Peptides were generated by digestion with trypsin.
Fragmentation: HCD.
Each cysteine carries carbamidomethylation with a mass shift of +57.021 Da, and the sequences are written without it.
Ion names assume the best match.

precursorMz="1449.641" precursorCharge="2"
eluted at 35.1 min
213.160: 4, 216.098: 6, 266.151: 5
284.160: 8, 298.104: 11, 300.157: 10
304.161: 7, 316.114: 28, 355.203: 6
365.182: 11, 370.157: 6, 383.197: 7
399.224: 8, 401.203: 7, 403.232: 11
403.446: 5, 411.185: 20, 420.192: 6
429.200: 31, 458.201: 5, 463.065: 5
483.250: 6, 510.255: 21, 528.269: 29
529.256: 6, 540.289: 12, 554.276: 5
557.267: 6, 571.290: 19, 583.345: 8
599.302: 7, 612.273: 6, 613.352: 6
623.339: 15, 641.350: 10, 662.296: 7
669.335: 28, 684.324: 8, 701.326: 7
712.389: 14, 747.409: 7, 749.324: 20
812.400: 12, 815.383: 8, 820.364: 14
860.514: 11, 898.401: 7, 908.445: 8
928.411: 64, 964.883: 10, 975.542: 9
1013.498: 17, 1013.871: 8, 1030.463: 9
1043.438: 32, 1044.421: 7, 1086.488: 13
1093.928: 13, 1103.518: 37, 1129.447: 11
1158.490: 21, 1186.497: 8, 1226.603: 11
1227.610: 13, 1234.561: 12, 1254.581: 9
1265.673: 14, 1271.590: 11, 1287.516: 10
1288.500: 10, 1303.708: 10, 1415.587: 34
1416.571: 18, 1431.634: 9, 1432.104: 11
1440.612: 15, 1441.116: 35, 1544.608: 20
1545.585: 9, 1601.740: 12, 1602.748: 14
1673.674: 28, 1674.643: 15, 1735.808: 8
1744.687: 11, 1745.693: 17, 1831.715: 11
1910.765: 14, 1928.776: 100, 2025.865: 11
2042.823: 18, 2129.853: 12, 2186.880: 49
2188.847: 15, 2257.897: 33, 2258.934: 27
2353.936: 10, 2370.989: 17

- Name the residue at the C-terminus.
  The residue is arginine (R).

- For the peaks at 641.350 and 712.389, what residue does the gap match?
  The gap comes to 71.039. The residue that fits is alanine (A), residue mass 71.037.

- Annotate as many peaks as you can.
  {"304.161": "y2+", "403.232": "y3+", "540.289": "y4+", "669.335": "y5+", "928.411": "y8+", "1043.438": "y9+", "1287.516": "y11+", "1415.587": "y13+", "1544.608": "y14+", "1673.674": "y15+", "1744.687": "y16+", "1831.715": "y17+", "1928.776": "y18+", "964.883": "y18++", "2042.823": "y19+", "2129.853": "y20+", "2186.880": "y21+", "1093.928": "y21++", "2257.897": "y22+", "1129.447": "y22++", "2370.989": "y23+", "316.114": "b3+", "429.200": "b4+", "528.269": "b5+", "641.350": "b6+", "712.389": "b7+", "1910.765": "y18-H2O+", "2353.936": "y23-NH3+", "298.104": "b3-H2O+", "411.185": "b4-H2O+", "510.255": "b5-H2O+", "623.339": "b6-H2O+", "401.203": "a4+", "613.352": "a6+", "1440.612": "precursor-H2O++", "1441.116": "precursor-NH3++", "213.160": "internal-IV", "216.098": "internal-AGS", "300.157": "internal-GEI", "399.224": "internal-GEIV", "1745.693": "y16+ isotope"}

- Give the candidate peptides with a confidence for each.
  EGEIVLAGSNPSAEEGAEDDGSDEHVER [highly likely, 90%]

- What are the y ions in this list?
  y2, y3, y4, y5, y8, y9, y11, y13, y14, y15, y16, y17, y18, y19, y20, y21, y22 and y23.

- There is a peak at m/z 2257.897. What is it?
  m/z 2257.897 is due to y22+, that is, the last 22 residues (AGSNPSAEEGAEDDGSDEHVER), charge 1+.

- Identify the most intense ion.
  The peak at m/z 1928.776 is y18+: the last 18 residues (PSAEEGAEDDGSDEHVER), charge 1+.

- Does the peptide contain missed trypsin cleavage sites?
  No, none.